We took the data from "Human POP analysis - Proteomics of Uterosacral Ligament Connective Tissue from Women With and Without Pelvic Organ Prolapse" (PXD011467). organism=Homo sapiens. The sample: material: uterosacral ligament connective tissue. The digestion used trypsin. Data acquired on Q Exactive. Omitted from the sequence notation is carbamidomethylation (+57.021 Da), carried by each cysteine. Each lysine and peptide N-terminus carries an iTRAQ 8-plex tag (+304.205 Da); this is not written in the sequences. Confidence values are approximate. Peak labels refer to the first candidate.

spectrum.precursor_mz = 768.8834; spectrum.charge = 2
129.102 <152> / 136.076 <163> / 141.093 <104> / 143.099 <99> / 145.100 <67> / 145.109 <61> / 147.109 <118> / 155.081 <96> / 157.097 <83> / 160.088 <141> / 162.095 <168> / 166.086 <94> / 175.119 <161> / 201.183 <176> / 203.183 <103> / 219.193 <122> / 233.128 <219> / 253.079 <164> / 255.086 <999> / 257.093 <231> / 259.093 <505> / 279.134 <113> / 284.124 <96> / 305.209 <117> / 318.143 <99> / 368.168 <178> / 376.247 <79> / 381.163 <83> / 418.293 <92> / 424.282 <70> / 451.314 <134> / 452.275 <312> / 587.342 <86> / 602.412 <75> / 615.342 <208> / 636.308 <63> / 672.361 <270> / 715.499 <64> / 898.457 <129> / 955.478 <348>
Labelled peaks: y1 = 166.086, b1 = 452.275, b2 = 615.342, b3 = 672.361, b5 = 898.457, b6 = 955.478, a1 = 424.282, a2 = 587.342, internal-GPE = 284.124, internal-YGP = 318.143, imm Y = 136.076, cleaved tag = 305.209
Ranked matches:
1. FYGPEGPYGVF [0.99]
PTMs: only the fixed ones
Precursor error: -5.3 ppm
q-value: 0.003
Protein's organism: Homo sapiens
Observed mass: 1535.752 Da
Stretches of unproven order: P4-E5, P7-V10